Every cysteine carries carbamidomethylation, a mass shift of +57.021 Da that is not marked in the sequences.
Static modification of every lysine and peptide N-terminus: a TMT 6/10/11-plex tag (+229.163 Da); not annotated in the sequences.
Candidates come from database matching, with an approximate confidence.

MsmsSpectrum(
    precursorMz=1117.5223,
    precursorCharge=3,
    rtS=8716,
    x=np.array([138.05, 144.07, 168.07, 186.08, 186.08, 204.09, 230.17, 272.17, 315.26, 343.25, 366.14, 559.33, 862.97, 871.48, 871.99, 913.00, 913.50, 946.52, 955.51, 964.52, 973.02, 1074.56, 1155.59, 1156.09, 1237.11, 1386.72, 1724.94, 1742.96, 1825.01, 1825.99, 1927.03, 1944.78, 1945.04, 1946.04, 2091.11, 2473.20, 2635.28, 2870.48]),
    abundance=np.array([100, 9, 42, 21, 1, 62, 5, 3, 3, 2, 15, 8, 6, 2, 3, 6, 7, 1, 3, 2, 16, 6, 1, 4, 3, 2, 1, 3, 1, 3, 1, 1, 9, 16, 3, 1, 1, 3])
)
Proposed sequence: ITDIEN[Glycan:HexNAc4Hex4Fuc1]GSLANIPR at M+2 - 0.90
Elemental formula: C134[13C]4H231N24[15N]O69 | Protein's organism: Homo sapiens | Order not fixed by the main ion series: T2-D3, I4-I12, P13-R14
Assigned peaks: 138.05 [HexNAc fragment oxonium] | 204.09 [HexNAc oxonium] | 168.07 [HexNAc-2H2O oxonium] | 186.08 [HexNAc-H2O oxonium] | 973.02 [Y1(2+)] | 1946.04 [Y1 isotope] | 366.14 [HexHexNAc oxonium] | 1945.04 [Y1] | 144.07 [HexNAc fragment oxonium] | 559.33 [b3] | 1074.56 [Y2(2+)] | 230.17 [cleaved tag] | 315.26 [a1] | 2091.11 [Y1+Fuc] | 871.99 [Y0(2+) isotope] | 272.17 [y2] | 871.48 [Y0(2+)] | 343.25 [b1] | 1155.59 [b9-NH3]

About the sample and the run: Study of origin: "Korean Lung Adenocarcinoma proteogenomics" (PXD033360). In terms of species, the sample is from Homo sapiens. Sample details: material: lung tissue; clinical group: never-smoker lung adenocarcinoma without EGFR or ALK alteration; extract: tryptic peptides, high-pH reversed-phase fraction, global proteome; fraction: 7. Protease used: trypsin. Setup: Q Exactive, HCD.